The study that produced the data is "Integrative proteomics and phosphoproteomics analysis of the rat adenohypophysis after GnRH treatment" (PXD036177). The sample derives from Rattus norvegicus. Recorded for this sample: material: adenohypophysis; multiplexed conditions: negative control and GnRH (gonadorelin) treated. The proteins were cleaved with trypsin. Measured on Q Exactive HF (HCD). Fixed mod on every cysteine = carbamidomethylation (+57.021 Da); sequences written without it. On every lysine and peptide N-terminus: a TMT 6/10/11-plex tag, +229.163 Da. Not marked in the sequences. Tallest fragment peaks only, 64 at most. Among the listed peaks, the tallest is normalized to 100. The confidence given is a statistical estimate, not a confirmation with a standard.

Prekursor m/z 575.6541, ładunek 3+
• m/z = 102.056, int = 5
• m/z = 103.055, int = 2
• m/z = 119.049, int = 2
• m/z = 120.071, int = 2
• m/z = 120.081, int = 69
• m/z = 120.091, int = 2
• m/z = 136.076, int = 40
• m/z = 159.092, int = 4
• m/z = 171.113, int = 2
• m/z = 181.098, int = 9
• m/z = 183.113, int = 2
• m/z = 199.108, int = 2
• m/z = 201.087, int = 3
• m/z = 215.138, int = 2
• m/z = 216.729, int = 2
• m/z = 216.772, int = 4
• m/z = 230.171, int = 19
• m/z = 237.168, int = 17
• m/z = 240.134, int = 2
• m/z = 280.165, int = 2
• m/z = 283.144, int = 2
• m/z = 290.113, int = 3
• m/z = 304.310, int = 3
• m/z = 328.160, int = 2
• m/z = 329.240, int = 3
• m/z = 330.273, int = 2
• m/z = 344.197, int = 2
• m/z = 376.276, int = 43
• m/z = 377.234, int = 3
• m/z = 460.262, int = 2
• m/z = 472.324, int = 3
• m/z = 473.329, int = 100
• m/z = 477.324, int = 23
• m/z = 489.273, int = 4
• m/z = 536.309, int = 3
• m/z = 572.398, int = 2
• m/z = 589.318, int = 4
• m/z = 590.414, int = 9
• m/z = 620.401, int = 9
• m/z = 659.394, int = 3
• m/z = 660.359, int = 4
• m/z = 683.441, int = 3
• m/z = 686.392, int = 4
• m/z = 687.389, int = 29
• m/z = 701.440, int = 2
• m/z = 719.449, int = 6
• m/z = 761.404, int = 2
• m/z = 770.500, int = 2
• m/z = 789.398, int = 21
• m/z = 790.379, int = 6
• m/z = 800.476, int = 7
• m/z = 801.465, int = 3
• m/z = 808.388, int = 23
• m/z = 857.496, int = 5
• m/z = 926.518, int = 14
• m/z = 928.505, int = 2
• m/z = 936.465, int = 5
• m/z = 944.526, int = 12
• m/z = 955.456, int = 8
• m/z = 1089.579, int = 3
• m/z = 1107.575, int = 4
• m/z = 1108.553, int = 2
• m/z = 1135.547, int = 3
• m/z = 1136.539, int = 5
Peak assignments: 473.329 is y2, 120.081 is F immonium, 376.276 is y1, 808.388 is b5, 230.171 is intact tag, 237.168 is y2^2, 181.098 is PT-18 internal, 955.456 is b6, 790.379 is b5-18, 489.273 is b2, 1135.547 is b8-18, 536.309 is y8-18^2, 329.240 is b1, 171.113 is PT-28 internal, 572.398 is y3, 199.108 is PT internal, 770.500 is y5
Suggested sequence: VCFGDFPTVPK
Reliability: very high, 99%
Intensity explained: 54%
Organism: Rattus norvegicus
Observed mass: 1723.940 Da
Likely co-fragmented peptide: TENLLGSYFPK (3+, m/z 576.33): 460.262 is b2, 620.401 is y3, 687.389 is b4, 800.476 is b5, 857.496 is b6, 944.526 is b7